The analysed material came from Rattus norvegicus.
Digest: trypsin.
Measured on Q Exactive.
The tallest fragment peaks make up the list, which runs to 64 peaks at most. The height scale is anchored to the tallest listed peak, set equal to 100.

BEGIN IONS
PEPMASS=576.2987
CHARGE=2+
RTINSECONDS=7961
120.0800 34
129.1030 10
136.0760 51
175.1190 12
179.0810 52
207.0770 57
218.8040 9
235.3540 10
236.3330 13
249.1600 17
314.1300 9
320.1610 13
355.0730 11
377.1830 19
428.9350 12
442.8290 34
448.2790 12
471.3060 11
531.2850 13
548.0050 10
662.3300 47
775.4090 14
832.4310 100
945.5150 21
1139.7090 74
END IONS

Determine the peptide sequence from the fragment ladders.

Taking the precursor at m/z 576.2987 with its charge of 2+, we get a neutral mass of 1150.583 Da.

For the y series, read from the C-terminus and start from water plus a proton (19.018):
y1 175.1190: +156.1012 = R
y? 531.2850: +356.1660 = an unread stretch
y? 662.3300: +131.0450 = M
y? 775.4090: +113.0790 = L/I
y? 832.4310: +57.0220 = G
y? 945.5150: +113.0840 = L/I
Difference between MH+ and the last y ion: 206.08 = Y with the terminal +43.01

b series, N-terminal end first, starting from the mass of a proton (1.007):
b1 207.0770: +206.0697 = Y with the terminal +43.01
b2 320.1610: +113.0840 = L/I
b3 377.1830: +57.0220 = G

The steps fix (carb)-YLGLM(356.1660 Da)R, where a mass stands for residues that they leave open. Any L could be I.

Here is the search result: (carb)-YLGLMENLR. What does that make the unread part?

The gap of 356.1660 is ENL, calculated 356.170.
The peptide's calculated mass is 1150.580 Da.

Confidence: 90%
Labelled peaks: y1 (175.1190) | y4 (531.2850) | y5 (662.3300) | y6 (775.4090) | y7 (832.4310) | y8 (945.5150) | b1 (207.0770) | b2 (320.1610) | b3 (377.1830) | a1 (179.0810) | imm. Y (136.0760)